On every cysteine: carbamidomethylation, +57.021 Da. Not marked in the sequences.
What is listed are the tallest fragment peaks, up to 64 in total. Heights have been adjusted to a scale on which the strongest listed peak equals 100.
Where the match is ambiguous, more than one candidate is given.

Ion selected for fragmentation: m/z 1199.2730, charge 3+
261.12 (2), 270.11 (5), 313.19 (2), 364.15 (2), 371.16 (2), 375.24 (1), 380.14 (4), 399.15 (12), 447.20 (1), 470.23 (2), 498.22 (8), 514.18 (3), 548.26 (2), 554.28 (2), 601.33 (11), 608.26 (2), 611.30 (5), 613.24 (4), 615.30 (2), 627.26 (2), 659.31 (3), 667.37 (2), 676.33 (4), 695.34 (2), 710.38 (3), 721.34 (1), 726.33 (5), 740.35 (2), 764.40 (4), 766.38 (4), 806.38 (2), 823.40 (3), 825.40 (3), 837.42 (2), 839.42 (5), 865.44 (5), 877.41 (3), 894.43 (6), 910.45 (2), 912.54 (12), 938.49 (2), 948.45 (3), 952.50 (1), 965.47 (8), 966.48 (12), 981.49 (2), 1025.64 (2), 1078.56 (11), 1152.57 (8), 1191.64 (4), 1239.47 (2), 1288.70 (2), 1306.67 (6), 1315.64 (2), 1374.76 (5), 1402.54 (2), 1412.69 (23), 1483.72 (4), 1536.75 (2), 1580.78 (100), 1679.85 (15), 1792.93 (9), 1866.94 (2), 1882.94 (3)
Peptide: QAIYEAFAAILDPGDEVIVPAPYWTTYPESIR [confident, 99%]
Modifications: none; Chemical formula: C169H247N37O50; Monoisotopic mass: 3594.7923 Da; Explained intensity: 76%; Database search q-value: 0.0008; Source protein: Aminotransferase (SRIMR7_22210, A0ABY3Z8T3); Position in protein: 117-148; Taxon: Streptomyces rimosus; Observed mass: 3594.797 Da; Order taken from the database: Q1-I3, Y4-A6, P13-V17, P28-E29, S30-R32
Annotated peaks: 261.12 internal PY, 270.11 internal DPG, 313.19 b3, 364.15 internal YEA, 375.24 y3, 399.15 internal PGDE, 447.20 internal PYW, 498.22 internal PGDEV, 601.33 y5, 611.30 internal PGDEVI, 615.30 internal PAPYW, 659.31 b6-NH3, 676.33 b6, 764.40 y6, 806.38 b7-NH3, 823.40 b7, 865.44 y7, 877.41 b8-NH3, 894.43 b8, 948.45 b9-NH3, 965.47 b9, 966.48 y8, 1078.56 b10, 1152.57 y9, 1191.64 b11, 1306.67 b12, 1315.64 y10, 1412.69 y11, 1483.72 y12, 1580.78 y13, 1679.85 y14, 1792.93 y15

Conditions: The sample was taken from Streptomyces rimosus subsp. rimosus. Glass-bead lysis in ammonium bicarbonate, trifluoroethanol, DTT/iodoacetamide, trypsin digestion, SepPak cleanup; nanoLC C18 67 min gradient on Q Exactive Plus, data-dependent top 10 HCD; MaxQuant label-free quantification. Experimental condition: material: cells. Proteins were cut into peptides with trypsin. Where isotope peaks gave a fragment's charge, it was converted to its singly charged m/z.